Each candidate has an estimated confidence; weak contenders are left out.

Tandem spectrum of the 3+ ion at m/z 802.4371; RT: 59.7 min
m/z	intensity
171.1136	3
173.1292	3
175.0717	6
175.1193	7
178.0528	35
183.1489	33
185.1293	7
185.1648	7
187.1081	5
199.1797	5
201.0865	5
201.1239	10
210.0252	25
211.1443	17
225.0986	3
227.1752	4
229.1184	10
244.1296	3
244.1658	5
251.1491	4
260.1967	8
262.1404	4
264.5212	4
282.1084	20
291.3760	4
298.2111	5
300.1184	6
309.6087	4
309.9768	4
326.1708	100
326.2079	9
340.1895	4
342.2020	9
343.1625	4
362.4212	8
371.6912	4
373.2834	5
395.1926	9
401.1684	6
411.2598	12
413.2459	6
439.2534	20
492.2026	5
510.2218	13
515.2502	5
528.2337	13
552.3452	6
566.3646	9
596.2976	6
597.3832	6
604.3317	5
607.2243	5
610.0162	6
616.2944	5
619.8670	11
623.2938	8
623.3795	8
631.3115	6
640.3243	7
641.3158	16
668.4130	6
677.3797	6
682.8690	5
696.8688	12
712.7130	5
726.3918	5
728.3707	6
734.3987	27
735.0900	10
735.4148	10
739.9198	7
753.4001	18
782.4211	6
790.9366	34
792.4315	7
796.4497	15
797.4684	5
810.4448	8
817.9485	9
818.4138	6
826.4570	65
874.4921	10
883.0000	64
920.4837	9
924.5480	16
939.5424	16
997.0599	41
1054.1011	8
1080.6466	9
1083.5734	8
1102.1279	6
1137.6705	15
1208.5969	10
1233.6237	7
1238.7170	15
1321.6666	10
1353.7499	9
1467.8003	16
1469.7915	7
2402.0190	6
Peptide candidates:
#1 DSPLDIIAINDTGGVKQASHLLK | confident
Calculated monoisotopic mass: 2404.2962 Da | Error: -2.8 ppm | Share of listed intensity explained: 66% | Bond coverage: 17 of 22 | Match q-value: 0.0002 | Neutral mass: 2404.289 Da | Residues whose order the peaks leave open: D1-S2, G14-V15, K16-Q17, S19-H20, L22-K23
Fragment annotation: 175.0717 (a2) | 183.1489 (internal PL-CO) | 185.1293 (internal IA) | 199.1797 (internal II-CO) | 201.1239 (internal LD-CO) | 211.1443 (internal PL) | 225.0986 (internal SH) | 227.1752 (internal II) | 229.1184 (internal LD) | 251.1491 (internal HL) | 260.1967 (y2) | 282.1084 (b3-H2O) | 298.2111 (internal IIA) | 300.1184 (b3) | 326.1708 (internal PLD) | 342.2020 (internal LDI) | 343.1625 (internal IND) | 373.2834 (y3) | 395.1926 (b4-H2O) | 439.2534 (internal PLDI) | 510.2218 (b5-H2O) | 528.2337 (b5) | 597.3832 (y5) | 619.8670 (y12(2+)) | 623.2938 (b6-H2O) | 623.3795 (internal PLDIIA) | 641.3158 (b6) | 668.4130 (y6) | 677.3797 (y13(2+)) | 734.3987 (y14(2+)) | 735.0900 (y21(3+)) | 782.4211 (y15-NH3(2+)) | 790.9366 (y15(2+)) | 796.4497 (p-H2O(3+)) | 817.9485 (y16-NH3(2+)) | 826.4570 (y16(2+)) | 874.4921 (y17-NH3(2+)) | 883.0000 (y17(2+)) | 924.5480 (y8) | 939.5424 (y18(2+)) | 997.0599 (y19(2+)) | 1080.6466 (y10) | 1102.1279 (y21(2+)) | 1137.6705 (y11) | 1238.7170 (y12) | 1353.7499 (y13) | 1467.8003 (y14)

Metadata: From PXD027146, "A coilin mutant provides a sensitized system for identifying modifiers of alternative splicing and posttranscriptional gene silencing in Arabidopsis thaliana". The sample under study is from Arabidopsis thaliana. 2-week-old seedlings ground in liquid nitrogen, extracted in SPII+ buffer, anti-FLAG M2 or RFP-trap magnetic bead IP; digested peptides run on an Ultimate 3000 nanoLC with a 90 min gradient on a Q Exactive; Proteome Discoverer search against Araport11. Recorded for this sample: strain: Col-0; material: seedlings; time: 2 weeks old. Proteins were cut into peptides with trypsin. Instrument = Q Exactive; fragmentation = HCD.